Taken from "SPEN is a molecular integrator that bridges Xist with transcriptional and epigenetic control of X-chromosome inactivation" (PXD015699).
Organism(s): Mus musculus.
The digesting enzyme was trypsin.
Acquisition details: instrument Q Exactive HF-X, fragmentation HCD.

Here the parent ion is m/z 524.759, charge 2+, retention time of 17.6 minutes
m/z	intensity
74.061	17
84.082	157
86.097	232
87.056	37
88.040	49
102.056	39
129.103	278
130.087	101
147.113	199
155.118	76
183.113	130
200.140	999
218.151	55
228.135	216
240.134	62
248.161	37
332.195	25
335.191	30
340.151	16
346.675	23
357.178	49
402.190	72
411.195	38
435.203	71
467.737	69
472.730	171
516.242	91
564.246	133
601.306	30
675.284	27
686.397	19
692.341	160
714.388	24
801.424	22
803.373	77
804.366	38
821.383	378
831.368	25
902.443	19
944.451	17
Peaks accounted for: 147.113 [y1 +K], 218.151 [y2 +A], 332.195 [y3 +N], 435.203 [y4 +C], 564.246 [y5 +E], 692.341 [y6 +K], 346.675 [y6^2+], 821.383 [y7 +E], 411.195 [y7^2+], 467.737 [y8^2+ +I], 228.135 [b2 +NI], 357.178 [b3 +E], 831.368 [b7], 129.103 [y1-H2O], 130.087 [y1-NH3], 803.373 [y7-H2O], 402.190 [y7-H2O^2+], 340.151 [b3-NH3], 87.056 [a1], 200.140 [a2], 516.242 [prec-NH3^2+], 84.082 [immonium K-NH3], 86.097 [immonium L/I], 102.056 [immonium E]
Hits:
1. NIEKECNAK, secure, 99%
Monoisotopic mass: 1047.5019 Da; Intensity explained: 82%; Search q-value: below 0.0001; Source protein: Splicing factor 1 (Sf1, Q64213); Species: Mus musculus; Residues the ladder does not order: none